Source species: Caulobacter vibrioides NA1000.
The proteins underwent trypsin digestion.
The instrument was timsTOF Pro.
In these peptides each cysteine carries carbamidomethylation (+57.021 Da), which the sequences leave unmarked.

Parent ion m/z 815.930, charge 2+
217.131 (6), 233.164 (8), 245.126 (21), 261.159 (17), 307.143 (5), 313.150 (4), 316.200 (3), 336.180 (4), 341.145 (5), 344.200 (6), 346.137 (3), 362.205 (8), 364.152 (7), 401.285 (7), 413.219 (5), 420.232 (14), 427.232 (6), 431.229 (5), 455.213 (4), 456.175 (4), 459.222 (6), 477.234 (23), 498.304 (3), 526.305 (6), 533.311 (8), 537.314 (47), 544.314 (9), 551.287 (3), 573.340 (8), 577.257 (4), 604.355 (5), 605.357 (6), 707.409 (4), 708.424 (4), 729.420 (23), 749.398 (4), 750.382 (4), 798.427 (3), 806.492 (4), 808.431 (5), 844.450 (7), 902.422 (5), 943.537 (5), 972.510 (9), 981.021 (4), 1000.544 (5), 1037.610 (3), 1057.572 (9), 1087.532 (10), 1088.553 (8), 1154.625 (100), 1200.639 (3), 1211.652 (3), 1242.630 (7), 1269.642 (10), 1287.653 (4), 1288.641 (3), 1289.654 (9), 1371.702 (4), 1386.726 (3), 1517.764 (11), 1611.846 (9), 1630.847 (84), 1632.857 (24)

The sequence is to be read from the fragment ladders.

The precursor at m/z 815.930 with charge 2+ has a neutral mass of 1629.845 Da.

The y series goes from the C-terminus, and its starting value is water plus a proton (19.018):
y2 307.143: +288.125 = a gap that may be C(+57.02) + K (this step gives no order)
y3 420.232: +113.089 = L/I
y4 533.311: +113.079 = L/I
y5 604.355: +71.044 = A
y ion 943.537: +339.182 = a gap, left open
y ion 1000.544: +57.007 = G
y ion 1057.572: +57.028 = G
y ion 1154.625: +97.053 = P
y ion 1269.642: +115.017 = D
y ion 1517.764: +248.122 = a gap that may be F + T (this step gives no order)
MH+ exceeds the last y ion by 113.09, corresponding to L/I

b series | from N-terminus | start H+ (1.007):
b2 261.159: +260.152 = a gap that may be F + L/I (this step gives no order)
b3 362.205: +101.046 = T
b4 477.234: +115.029 = D

Across the two ladders, b 261.159 to the complement of y 1517.764: 147.06 = F

Putting the steps together: LFTDPGG<gap 339.182>ALL<gap 288.125>. This is not a full sequence. Mass does not tell L from I, so L stands for either.

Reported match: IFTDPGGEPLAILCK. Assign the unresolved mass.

339.182 = EPL (calculated 339.179)
288.125 = C[Carbamidomethyl]K (calculated 288.126)
The peptide's calculated mass is 1629.844 Da.

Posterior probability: 99%
Fragment annotation:
- 233.16: a2+
- 261.16: b2+
- 307.14: y2+
- 341.15: int. PGGE
- 344.20: b3-H2O+
- 346.14: int. FTD-H2O
- 362.21: b3+
- 364.15: int. FTD
- 420.23: y3+
- 459.22: b4-H2O+
- 477.23: b4+
- 533.31: y4+
- 604.36: y5+
- 750.38: y14-H2O++
- 943.54: y8+
- 1000.54: y9+
- 1057.57: y10+
- 1154.63: y11+
- 1211.65: b12+
- 1269.64: y12+
- 1517.76: y14+
- 1630.85: p+